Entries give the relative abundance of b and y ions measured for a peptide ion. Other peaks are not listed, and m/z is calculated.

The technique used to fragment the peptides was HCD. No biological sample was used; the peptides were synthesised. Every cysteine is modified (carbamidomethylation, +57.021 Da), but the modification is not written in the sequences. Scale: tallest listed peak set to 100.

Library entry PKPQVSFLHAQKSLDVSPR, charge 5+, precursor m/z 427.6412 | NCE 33
136.589 4 y2++
175.119 35 y1
180.106 5 y3++
226.155 33 b2
229.640 1 y4++
272.172 59 y2
275.671 2 b5++
319.187 4 b6++
345.531 6 b9+++
359.204 100 y3
387.211 3 y7++
392.721 2 b7++
411.896 2 b11+++
413.226 16 y11+++
449.263 5 b8++
450.921 3 y12+++
451.259 14 y8++
451.266 14 b4
458.272 73 y4
483.605 1 b13+++
499.944 3 y13+++
515.288 2 y9++
517.793 2 b9++
521.300 2 b14+++
528.955 9 y14+++
550.807 10 y10++
553.311 3 b10++
559.642 2 b15+++
573.299 56 y5
617.341 5 b11++
619.336 13 y11++
637.367 4 b6
675.878 5 y12++
681.388 3 b12++
686.383 12 y6
724.904 1 b13++
749.412 1 y13++
773.415 14 y7
781.446 2 b14++
784.435 9 b7
792.928 4 y14++
897.519 2 b8
901.510 7 y8
1029.569 2 y9
1100.606 3 y10

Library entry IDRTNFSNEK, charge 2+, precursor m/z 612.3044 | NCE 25
147.113 40 y1
276.155 20 y2
385.219 9 b3
390.198 10 y3
474.730 3 b8++
477.230 16 y4
486.267 4 b4
498.249 100 y8++
539.252 17 b9++
555.762 7 y9++
600.310 11 b5
624.299 7 y5
738.342 2 y6
747.378 22 b6
834.410 21 b7
839.389 9 y7
948.453 35 b8
995.490 3 y8
1077.496 63 b9

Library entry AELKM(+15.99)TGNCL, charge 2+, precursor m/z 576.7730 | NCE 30
132.102 13 y1
201.087 100 b2
292.133 80 y2
314.171 13 b3
345.678 1 b6++
374.189 2 b7++
406.175 6 y3
431.210 28 b8++
442.266 7 b4
463.197 5 y4
476.733 8 y8++
511.226 46 b9++
564.245 7 y5
589.301 13 b5
690.349 14 b6
711.280 6 y6
747.371 17 b7
839.375 35 y7
861.413 51 b8
952.459 38 y8
1021.444 10 b9
1081.502 2 y9

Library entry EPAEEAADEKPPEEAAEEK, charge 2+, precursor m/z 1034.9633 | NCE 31
147.113 5 y1
276.155 7 y2
298.140 5 b3
405.198 3 y3
427.182 6 b4
476.235 7 y4
547.272 8 y5
556.225 4 b5
627.262 5 b6
676.315 4 y6
698.299 5 b7
813.326 4 b8
886.397 3 y16++
902.410 13 y8
921.916 3 y17++
942.369 4 b9
970.442 16 y18++
999.463 100 y9
1070.464 3 b10
1127.558 9 y10
1167.516 4 b11
1256.600 10 y11
1371.627 10 y12
1442.665 14 y13
1513.702 8 y14
1642.744 6 y15

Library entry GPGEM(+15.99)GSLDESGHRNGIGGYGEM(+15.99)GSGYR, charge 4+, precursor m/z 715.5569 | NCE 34
155.081 26 b2
175.119 15 y1
212.103 18 b3
241.622 1 y4++
338.182 5 y2
341.146 13 b4
343.650 12 y6++
395.204 22 y3
408.171 2 y7++
436.682 2 y8++
482.236 17 y4
488.181 7 b5
514.220 3 b15+++
518.214 6 y9++
533.227 4 b16+++
539.257 100 y5
545.202 1 b6
570.922 2 b17+++
575.235 1 y11++
589.929 8 b18+++
595.269 4 y17+++
608.936 7 b19+++
624.280 2 y18+++
632.234 2 b7
663.290 4 b20+++
667.294 1 y19+++
682.297 6 b21+++
686.293 35 y6
713.804 1 b14++
717.309 1 y14++
725.312 3 b22+++
743.331 2 y21+++
745.319 2 b8
770.826 3 b15++
772.342 2 y22+++
791.349 4 y23+++
795.360 5 y15++
799.337 8 b16++
815.335 8 y7
840.361 2 y24+++
855.879 4 b17++
863.889 3 y16++
872.357 23 y8
884.389 7 b18++
892.400 3 y17++
902.382 3 y26+++
912.900 11 b19++
935.916 4 y18++
994.432 3 b20++
1000.437 3 y19++
1022.943 4 b21++
1057.951 4 y20++
1087.464 3 b22++
1092.442 2 y10
1149.463 6 y11
1186.520 2 y23++

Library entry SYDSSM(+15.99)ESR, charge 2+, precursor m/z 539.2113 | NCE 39
175.119 54 y1
251.103 47 b2
262.151 58 y2
366.130 10 b3
391.194 10 y3
625.261 16 y5
712.293 52 y6
827.320 100 y7